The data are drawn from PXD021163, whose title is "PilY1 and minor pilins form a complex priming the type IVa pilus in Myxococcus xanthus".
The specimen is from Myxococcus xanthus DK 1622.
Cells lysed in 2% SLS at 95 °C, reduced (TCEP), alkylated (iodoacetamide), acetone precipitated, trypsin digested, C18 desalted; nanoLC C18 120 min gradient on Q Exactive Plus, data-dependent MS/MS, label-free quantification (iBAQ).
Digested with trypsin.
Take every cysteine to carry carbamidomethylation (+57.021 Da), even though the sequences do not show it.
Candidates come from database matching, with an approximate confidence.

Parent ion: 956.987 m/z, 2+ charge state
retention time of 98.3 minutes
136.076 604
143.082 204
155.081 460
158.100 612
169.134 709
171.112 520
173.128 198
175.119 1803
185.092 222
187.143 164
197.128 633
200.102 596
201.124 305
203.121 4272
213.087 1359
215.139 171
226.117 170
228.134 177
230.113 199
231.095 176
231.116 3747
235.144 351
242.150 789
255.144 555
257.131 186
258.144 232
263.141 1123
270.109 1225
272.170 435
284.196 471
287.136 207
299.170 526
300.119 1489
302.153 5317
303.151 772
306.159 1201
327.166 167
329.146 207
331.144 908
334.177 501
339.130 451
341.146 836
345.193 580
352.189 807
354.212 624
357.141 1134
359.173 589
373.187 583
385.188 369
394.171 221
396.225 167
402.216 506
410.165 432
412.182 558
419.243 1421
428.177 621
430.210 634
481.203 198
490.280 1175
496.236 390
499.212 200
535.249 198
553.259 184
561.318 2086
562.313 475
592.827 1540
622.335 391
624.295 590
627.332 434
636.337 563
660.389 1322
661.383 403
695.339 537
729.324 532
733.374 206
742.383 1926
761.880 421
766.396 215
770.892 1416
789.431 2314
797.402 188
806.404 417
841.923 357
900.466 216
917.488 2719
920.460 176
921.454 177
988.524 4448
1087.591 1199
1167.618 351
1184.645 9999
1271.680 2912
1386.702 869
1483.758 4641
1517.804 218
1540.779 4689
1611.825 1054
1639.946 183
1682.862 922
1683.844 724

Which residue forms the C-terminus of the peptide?
R, that is, arginine.

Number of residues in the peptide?
Number of residues: 19.

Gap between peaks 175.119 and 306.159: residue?
Gap: 131.040 | Match: methionine (M) | Residue mass: 131.040

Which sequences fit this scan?
MVAAGPDSPVAQEVAALMR [0.99]

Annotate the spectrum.
ion	m/z
y1+	175.119
y2+	306.159
y3+	419.243
y4+	490.280
y5+	561.318
y6+	660.389
y7+	789.431
y8+	917.488
y9+	988.524
y10+	1087.591
y11+	1184.645
y11++	592.827
y12+	1271.680
y12++	636.337
y13+	1386.702
y14+	1483.758
y14++	742.383
y15+	1540.779
y15++	770.892
y16+	1611.825
y16++	806.404
y17+	1682.862
y17++	841.923
b2+	231.116
b3+	302.153
b4+	373.187
b5+	430.210
b8+	729.324
y3-NH3+	402.216
y8-NH3+	900.466
y11-NH3+	1167.618
y12-H2O++	627.332
y14-H2O++	733.374
y15-H2O++	761.880
y16-H2O++	797.402
a2+	203.121
a4+	345.193
int(AA)	143.082
int(GP)	155.081
int(PV-CO)	169.134
int(VA)	171.112
int(SP)	185.092
int(PV)	197.128
int(AQ)	200.102
int(PD)	213.087
int(AGP)	226.117
int(VAA)	242.150
int(GPD)	270.109
int(VAQ)	299.170
int(PDS)	300.119
int(AQE)	329.146
int(AGPD)	341.146
int(GPDS)	357.141
int(PVAQ)	396.225

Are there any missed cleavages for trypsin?
No missed sites.